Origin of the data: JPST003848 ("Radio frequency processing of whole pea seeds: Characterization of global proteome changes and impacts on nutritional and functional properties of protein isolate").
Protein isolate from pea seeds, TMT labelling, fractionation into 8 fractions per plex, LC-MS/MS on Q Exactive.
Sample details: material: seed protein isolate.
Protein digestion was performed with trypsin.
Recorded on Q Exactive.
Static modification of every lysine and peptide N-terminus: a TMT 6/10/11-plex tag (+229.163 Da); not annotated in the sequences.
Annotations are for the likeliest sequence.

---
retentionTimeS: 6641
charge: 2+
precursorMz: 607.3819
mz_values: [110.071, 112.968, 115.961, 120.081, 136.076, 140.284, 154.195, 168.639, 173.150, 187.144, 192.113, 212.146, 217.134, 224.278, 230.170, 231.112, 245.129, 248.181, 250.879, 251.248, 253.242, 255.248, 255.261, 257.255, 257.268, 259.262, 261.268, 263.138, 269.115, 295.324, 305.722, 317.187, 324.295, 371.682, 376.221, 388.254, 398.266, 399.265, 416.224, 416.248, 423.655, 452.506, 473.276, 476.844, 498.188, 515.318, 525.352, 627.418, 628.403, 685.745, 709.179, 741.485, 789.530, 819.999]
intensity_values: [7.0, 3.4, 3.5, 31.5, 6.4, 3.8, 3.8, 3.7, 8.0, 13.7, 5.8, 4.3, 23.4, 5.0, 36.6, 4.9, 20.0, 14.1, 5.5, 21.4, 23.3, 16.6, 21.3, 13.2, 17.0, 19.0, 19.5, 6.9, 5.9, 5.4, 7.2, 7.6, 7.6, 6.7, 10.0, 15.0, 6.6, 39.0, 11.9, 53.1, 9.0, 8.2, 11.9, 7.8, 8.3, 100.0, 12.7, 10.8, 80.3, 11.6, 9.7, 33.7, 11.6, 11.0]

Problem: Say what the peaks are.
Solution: y(3) +PFL (376.22), y(4) +P (473.28), b(1) +W (416.25), b(2) +V (515.32), b(3) +I (628.40), b(4) +L (741.49), a(1) (388.25), Imm-F (120.08), whole tag (230.17)

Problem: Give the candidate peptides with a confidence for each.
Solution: {"WVILPPFL": 0.95}

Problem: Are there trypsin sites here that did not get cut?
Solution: None present.

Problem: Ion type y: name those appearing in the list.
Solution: y3 and y4.

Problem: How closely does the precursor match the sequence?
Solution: Calculated m/z 607.3810 implies an error of +1.6 ppm.